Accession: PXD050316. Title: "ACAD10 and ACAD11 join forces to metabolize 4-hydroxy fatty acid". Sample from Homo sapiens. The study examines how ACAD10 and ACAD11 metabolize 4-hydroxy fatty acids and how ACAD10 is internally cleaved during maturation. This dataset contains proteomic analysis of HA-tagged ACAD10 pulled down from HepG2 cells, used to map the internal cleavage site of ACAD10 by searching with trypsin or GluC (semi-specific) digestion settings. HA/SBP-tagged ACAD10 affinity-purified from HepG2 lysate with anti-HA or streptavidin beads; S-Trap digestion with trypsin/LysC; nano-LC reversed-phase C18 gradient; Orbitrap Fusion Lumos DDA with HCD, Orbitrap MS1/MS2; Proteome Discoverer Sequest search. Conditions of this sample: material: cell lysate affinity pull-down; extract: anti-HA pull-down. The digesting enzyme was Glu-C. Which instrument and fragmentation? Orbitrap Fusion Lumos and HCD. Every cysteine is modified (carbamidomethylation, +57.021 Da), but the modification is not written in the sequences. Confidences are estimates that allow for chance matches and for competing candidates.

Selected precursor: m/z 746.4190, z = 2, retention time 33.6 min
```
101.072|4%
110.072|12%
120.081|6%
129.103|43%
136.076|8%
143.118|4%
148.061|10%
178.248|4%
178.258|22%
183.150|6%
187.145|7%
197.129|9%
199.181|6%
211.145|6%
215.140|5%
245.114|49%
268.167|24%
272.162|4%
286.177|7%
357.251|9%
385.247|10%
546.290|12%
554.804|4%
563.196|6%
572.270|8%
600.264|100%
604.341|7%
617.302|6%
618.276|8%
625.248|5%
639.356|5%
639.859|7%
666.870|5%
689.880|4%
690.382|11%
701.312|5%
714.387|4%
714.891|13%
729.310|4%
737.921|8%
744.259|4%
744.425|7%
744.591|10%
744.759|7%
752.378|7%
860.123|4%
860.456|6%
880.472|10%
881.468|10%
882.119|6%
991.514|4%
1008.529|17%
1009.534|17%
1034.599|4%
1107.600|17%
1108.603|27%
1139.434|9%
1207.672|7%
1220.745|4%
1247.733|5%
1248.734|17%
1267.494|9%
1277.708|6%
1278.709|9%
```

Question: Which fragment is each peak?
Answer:
* 148.061 = y_1
* 245.114 = y_2
* 752.378 = y_6
* 880.472 = y_7
* 1008.529 = y_8
* 1107.600 = y_9
* 1277.708 = y_11
* 639.356 = y_11++
* 689.880 = y_12++
* 215.140 = b_2
* 286.177 = b_3
* 385.247 = b_4
* 1247.733 = b_11
* 991.514 = y_8-NH3
* 197.129 = b_2-H2O
* 268.167 = b_3-H2O
* 187.145 = a_2
* 357.251 = a_4
* 272.162 = int TAV
* 101.072 = imm(Q)
* 120.081 = imm(F)
* 639.859 = y_11++ M+1
* 881.468 = y_7 M+1
* 1009.534 = y_8 M+1
* 1278.709 = y_11 M+1

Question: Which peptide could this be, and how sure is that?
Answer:
#1 LTAVVQKRFGFPE: 99%

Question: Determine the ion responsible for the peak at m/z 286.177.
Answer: The signal at m/z 286.177 is annotated b_3: the first 3 residues (LTA), charge 1+.

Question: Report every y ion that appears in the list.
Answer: y1, y2, y6, y7, y8, y9, y11 and y12.

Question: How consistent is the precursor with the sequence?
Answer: Error -0.7 ppm vs. calculated m/z 746.4196.

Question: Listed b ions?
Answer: b2, b3, b4 and b11.